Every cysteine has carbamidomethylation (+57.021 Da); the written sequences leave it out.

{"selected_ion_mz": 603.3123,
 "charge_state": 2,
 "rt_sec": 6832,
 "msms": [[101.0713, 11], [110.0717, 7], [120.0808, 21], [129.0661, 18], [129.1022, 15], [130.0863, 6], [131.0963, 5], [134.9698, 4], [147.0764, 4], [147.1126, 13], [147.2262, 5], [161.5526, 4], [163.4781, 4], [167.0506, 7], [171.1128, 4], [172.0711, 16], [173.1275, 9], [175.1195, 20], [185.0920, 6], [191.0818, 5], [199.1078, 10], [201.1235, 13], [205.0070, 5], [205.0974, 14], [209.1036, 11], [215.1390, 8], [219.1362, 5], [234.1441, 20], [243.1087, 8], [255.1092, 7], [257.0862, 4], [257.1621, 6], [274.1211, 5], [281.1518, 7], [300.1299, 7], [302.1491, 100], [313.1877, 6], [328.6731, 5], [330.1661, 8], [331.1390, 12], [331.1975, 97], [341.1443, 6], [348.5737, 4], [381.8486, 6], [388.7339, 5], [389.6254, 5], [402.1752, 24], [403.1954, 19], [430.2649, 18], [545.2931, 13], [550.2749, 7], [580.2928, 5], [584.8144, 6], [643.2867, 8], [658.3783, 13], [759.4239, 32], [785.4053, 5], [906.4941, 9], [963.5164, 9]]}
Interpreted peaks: 147.1126 y1 | 234.1441 y2 | 331.1975 y3 | 430.2649 y4 | 545.2931 y5 | 658.3783 y6 | 759.4239 y7 | 906.4941 y8 | 963.5164 y9 | 129.0661 b2 | 243.1087 b3 | 300.1299 b4 | 129.1022 y1-H2O | 130.0863 y1-NH3 | 313.1877 y3-H2O | 101.0713 a2 | 172.0711 int GN | 185.0920 int PS | 205.0974 int GF | 215.1390 int TL | 330.1661 int TLD | 120.0808 imm(F)
Proposed sequence: AGNGFTLDVPSK
Confidence: very strong, 99%
Modified residues: none; Monoisotopic mass: 1204.6088 Da; Intensity explained: 50%; Backbone bonds with an ion: 10 of 11; From protein: 23 kDa subunit of oxygen evolving system of photosystem II (LOC112284805, A9SG93); Protein's organism: Physcomitrium patens; Specificity: one end was not made by the enzyme; Order not shown by the fragments: A1-G2

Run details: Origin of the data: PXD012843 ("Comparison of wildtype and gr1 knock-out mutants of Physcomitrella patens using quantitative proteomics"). Taxon: Physcomitrium patens. Experimental condition: material: protonema; treatment: high light; time: 1 h; mixed genotypes: wild type background (plastid roGFP2 sensor line) and gr1 knockout. enzyme=trypsin. Mass spectrometer Q Exactive, fragmentation HCD.